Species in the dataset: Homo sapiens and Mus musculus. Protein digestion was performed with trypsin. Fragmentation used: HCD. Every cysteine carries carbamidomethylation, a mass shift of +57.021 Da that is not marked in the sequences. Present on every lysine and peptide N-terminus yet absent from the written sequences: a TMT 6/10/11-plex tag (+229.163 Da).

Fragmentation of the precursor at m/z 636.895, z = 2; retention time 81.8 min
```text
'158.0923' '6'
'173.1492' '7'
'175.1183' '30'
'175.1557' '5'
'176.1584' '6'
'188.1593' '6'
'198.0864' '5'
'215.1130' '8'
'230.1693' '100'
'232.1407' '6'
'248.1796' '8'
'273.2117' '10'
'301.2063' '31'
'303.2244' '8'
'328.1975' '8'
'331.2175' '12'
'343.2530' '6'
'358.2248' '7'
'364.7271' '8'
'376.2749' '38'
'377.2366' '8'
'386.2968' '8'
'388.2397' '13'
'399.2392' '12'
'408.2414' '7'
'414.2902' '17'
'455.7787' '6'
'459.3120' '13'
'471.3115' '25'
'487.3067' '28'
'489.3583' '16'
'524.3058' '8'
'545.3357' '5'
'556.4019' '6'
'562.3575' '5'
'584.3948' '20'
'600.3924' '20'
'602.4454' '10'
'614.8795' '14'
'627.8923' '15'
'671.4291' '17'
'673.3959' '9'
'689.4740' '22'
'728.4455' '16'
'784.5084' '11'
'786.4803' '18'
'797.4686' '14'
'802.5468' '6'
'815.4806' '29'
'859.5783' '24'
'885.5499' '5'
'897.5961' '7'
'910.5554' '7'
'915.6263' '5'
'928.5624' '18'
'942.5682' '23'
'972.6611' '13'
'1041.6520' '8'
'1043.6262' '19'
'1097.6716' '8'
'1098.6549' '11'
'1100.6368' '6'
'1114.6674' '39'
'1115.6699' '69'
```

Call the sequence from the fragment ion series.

The precursor m/z of 636.895 at charge 2+ translates to a neutral mass of 1271.775 Da.

From a start of water plus a proton (19.018), the y ions read from the C-terminal end:
y1 175.1183: +156.1005 = R
y2 232.1407: +57.0224 = G
y? 545.3357: +313.1950 = unidentified residues
y? 673.3959: +128.0602 = Q
y? 786.4803: +113.0844 = L/I
y? 885.5499: +99.0696 = V
y? 942.5682: +57.0183 = G
Whole peptide (MH+) minus the last y ion: 330.21 = T with the terminal +229.16

From a start of one proton (1.007), the b ions read from the N-terminal end:
b1 331.2175: +330.2102 = T with the terminal +229.16
b2 388.2397: +57.0222 = G
b3 487.3067: +99.0670 = V
b4 600.3924: +113.0857 = L/I
b5 728.4455: +128.0531 = Q
b6 815.4806: +87.0351 = S
b7 928.5624: +113.0818 = L/I
b8 1041.6520: +113.0896 = L/I
b9 1098.6549: +57.0029 = G
Interval from the last b ion to the full peptide (MH+ less H2O): 156.12 = R

The peptide in the match is TGVLQSLLGR, at 1271.776 Da by calculation. The masses do not tell L from I, so that choice is not read from the ladders.

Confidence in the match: 99%
Interpreted peaks: {"y1": 175.1183, "y2": 232.1407, "y5": 545.3357, "y6": 673.3959, "y7": 786.4803, "y8": 885.5499, "y9": 942.5682, "b1": 331.2175, "b2": 388.2397, "b3": 487.3067, "b4": 600.3924, "b5": 728.4455, "b6": 815.4806, "b7": 928.5624, "b8": 1041.6520, "b9": 1098.6549, "y1-NH3": 158.0923, "y2-NH3": 215.1130, "y3-NH3": 328.1975, "b6-H2O": 797.4686, "b7-H2O": 910.5554, "a1": 303.2244, "a3": 459.3120, "precursor-H2O++": 627.8923, "whole tag": 230.1693}